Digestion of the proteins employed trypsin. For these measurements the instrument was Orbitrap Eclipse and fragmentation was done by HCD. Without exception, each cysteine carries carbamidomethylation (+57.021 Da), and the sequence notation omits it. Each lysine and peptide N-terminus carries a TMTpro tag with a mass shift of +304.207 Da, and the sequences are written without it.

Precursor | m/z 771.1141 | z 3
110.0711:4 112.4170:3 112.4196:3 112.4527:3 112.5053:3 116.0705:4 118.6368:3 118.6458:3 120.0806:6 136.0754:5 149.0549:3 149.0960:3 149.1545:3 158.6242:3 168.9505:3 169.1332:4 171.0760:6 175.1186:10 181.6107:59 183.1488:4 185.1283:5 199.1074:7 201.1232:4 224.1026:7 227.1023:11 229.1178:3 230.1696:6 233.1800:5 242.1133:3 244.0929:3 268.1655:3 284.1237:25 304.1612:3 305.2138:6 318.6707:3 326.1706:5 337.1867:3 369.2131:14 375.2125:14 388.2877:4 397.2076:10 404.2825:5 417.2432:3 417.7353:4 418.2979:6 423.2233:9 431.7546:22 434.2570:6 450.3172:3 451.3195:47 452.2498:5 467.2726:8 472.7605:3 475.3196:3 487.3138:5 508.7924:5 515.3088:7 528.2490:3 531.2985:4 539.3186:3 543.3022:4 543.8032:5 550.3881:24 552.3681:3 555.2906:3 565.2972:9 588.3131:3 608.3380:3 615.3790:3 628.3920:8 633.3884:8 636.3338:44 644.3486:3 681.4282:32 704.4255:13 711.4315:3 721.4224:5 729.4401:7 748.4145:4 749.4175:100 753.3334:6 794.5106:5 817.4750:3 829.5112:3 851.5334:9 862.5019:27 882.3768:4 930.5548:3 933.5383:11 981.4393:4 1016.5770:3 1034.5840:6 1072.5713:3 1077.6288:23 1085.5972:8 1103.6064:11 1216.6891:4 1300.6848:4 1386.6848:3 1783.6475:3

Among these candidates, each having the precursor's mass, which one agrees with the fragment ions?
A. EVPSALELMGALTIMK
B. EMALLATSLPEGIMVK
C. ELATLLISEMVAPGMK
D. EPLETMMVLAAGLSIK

The peptide is EMALLATSLPEGIMVK (B). Series b and y, matched ions: 2 for A, 14 for B, 2 for C and 2 for D.

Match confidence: 99%
Peak identities:
m/z 185.1283: AL internal
m/z 199.1074: PE-CO internal
m/z 201.1232: SL internal
m/z 227.1023: PE internal
m/z 284.1237: PEG internal
m/z 305.2138: cleaved tag
m/z 397.2076: LPEG internal
m/z 434.2570: b1
m/z 451.3195: y1
m/z 528.2490: PEGIM internal
m/z 539.3186: y7^2
m/z 550.3881: y2
m/z 565.2972: b2
m/z 608.3380: a3
m/z 636.3338: b3
m/z 681.4282: y3
m/z 721.4224: a4
m/z 749.4175: b4
m/z 794.5106: y4
m/z 851.5334: y5
m/z 862.5019: b5
m/z 933.5383: b6
m/z 1016.5770: b7-H2O
m/z 1034.5840: b7
m/z 1077.6288: y7
m/z 1103.6064: b8-H2O
m/z 1216.6891: b9-H2O